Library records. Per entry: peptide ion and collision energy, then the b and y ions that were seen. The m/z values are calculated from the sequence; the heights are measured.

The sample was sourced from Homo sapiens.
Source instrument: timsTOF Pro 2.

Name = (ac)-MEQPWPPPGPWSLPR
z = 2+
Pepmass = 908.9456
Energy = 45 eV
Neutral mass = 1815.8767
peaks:
mz 431.159 | ab 100 | annotation b3
mz 714.292 | ab 65 | annotation b5
mz 812.441 | ab 84 | annotation y7
mz 1006.547 | ab 55 | annotation y9
mz 1103.600 | ab 15 | annotation y10
mz 1386.732 | ab 29 | annotation y12
$$$$

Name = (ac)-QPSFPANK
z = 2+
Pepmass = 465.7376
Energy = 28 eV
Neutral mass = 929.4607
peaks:
mz 261.156 | ab 30 | annotation y2
mz 355.161 | ab 99 | annotation b3
mz 429.246 | ab 75 | annotation y4
mz 502.230 | ab 86 | annotation b4
mz 576.314 | ab 100 | annotation y5
mz 599.282 | ab 3 | annotation b5
mz 670.320 | ab 35 | annotation b6
mz 760.399 | ab 47 | annotation y7
mz 784.362 | ab 61 | annotation b7
$$$$

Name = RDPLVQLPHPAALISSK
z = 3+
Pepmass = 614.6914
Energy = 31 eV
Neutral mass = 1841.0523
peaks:
mz 482.272 | ab 32 | annotation b4
mz 528.801 | ab 51 | annotation b9²⁺
mz 547.345 | ab 44 | annotation y5
mz 581.341 | ab 11 | annotation b5
mz 612.846 | ab 100 | annotation b11²⁺
mz 618.382 | ab 34 | annotation y6
mz 648.365 | ab 35 | annotation b12²⁺
mz 689.419 | ab 31 | annotation y7
mz 704.907 | ab 45 | annotation b13²⁺
mz 709.399 | ab 22 | annotation b6
mz 761.449 | ab 40 | annotation b14²⁺
mz 786.472 | ab 11 | annotation y8
mz 804.965 | ab 34 | annotation b15²⁺
mz 822.483 | ab 39 | annotation b7
mz 923.531 | ab 49 | annotation y9
mz 1020.584 | ab 18 | annotation y10
mz 1056.595 | ab 26 | annotation b9
$$$$

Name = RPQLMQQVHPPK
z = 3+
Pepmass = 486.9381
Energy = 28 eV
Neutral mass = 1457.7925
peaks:
mz 341.218 | ab 99 | annotation y3
mz 382.220 | ab 82 | annotation b3
mz 495.304 | ab 50 | annotation b4
mz 559.798 | ab 100 | annotation b9²⁺
mz 626.344 | ab 42 | annotation b5
mz 705.404 | ab 78 | annotation y6
mz 754.403 | ab 25 | annotation b6
mz 833.463 | ab 33 | annotation y7
mz 964.503 | ab 62 | annotation y8
mz 981.530 | ab 32 | annotation b8
$$$$